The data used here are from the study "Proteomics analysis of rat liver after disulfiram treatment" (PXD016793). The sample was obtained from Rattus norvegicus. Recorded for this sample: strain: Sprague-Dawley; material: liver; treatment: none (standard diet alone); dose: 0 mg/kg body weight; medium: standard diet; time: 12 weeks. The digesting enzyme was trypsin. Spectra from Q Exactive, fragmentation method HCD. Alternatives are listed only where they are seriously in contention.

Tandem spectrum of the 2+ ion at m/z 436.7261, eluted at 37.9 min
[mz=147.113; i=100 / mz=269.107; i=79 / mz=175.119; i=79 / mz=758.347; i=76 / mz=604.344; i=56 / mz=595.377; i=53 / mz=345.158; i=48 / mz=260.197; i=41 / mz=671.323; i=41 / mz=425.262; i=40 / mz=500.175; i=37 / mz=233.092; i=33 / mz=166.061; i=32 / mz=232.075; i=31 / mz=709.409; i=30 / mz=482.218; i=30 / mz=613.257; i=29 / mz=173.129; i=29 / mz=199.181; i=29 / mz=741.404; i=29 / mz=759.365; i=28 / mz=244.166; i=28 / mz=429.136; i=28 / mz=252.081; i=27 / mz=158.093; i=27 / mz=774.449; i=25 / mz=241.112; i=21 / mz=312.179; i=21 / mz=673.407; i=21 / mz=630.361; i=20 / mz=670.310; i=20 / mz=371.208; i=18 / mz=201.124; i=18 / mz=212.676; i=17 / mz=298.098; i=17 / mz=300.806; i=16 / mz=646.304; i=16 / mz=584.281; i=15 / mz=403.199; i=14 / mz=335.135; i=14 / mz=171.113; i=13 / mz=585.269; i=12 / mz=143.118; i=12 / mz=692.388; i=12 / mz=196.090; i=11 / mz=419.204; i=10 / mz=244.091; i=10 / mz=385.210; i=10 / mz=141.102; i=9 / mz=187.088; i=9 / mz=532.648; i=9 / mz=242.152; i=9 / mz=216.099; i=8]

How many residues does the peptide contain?
7 residues.

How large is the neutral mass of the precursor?
Applying (m/z − 1.00728) × 2 yields 871.438 Da.

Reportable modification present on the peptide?
Yes, the peptide bears carbamidomethylation on C3.

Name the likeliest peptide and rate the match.
MHC(cam)AILK
Match confidence: very high, 99%

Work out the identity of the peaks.
147.113 (y1) | 260.197 (y2) | 604.344 (y5) | 741.404 (y6) | 371.208 (y6²⁺) | 269.107 (b2) | 429.136 (b3) | 500.175 (b4) | 613.257 (b5) | 241.112 (a2) | 345.158 (internal C(cam)AI) | 482.218 (internal HC(cam)AI)

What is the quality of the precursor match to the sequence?
Error in ppm: -3.6 (calculated m/z 436.7277).

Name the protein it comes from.
Gamma-butyrobetaine dioxygenase (Bbox1, Q9QZU7), residues 1 to 7.

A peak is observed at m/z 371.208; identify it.
m/z 371.208 corresponds to y6²⁺, i.e. the last 6 residues (HCAILK), charge 2+.